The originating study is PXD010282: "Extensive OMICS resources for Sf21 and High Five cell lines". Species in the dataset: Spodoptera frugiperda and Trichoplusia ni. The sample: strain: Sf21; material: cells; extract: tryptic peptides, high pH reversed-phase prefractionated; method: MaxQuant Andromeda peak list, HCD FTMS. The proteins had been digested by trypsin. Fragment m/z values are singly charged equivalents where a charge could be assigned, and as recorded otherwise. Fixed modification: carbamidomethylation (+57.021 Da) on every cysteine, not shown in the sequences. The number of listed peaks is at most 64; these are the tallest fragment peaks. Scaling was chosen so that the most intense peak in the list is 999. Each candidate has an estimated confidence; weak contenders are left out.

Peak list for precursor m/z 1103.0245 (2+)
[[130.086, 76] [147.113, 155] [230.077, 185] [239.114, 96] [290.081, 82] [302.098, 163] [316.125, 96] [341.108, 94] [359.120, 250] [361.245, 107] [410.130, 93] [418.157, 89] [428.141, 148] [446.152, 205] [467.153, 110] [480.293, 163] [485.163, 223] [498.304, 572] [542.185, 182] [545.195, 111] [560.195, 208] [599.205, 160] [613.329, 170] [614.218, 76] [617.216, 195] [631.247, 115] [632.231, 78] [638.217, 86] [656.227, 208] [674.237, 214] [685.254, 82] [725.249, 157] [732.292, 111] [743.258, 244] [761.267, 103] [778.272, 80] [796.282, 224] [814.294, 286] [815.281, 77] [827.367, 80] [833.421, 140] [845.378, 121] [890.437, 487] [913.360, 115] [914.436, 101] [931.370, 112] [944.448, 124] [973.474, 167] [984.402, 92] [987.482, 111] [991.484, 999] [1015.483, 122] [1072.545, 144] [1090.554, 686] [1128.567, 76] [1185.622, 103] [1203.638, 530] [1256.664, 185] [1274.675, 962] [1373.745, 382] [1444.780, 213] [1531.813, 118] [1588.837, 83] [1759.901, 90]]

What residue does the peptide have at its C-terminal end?
Lysine, i.e. K.

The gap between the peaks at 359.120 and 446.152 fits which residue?
Observed 87.032, residue mass 87.032, matched to serine (S).

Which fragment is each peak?
147.113  y1
361.245  y3
498.304  y4
613.329  y5
833.421  y7
890.437  y8
991.484  y9
1090.554  y10
1203.638  y11
1274.675  y12
1373.745  y13
1444.780  y14
1531.813  y15
1588.837  y16
1759.901  y19
302.098  b3
359.120  b4
446.152  b5
560.195  b7
617.216  b8
674.237  b9
761.267  b10
931.370  b12
130.086  y1-NH3
480.293  y4-H2O
973.474  y9-H2O
1072.545  y10-H2O
1185.622  y11-H2O
1256.664  y12-H2O
341.108  b4-H2O
428.141  b5-H2O
485.163  b6-H2O
542.185  b7-H2O
599.205  b8-H2O
656.227  b9-H2O
743.258  b10-H2O
814.294  b11-H2O
913.360  b12-H2O
984.402  b13-H2O
418.157  a5
230.077  int GDG
239.114  int HT

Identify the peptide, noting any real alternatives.
(+42.01)-SGDGSGGGGSAVALVTGGYDHTIK (high, 99%)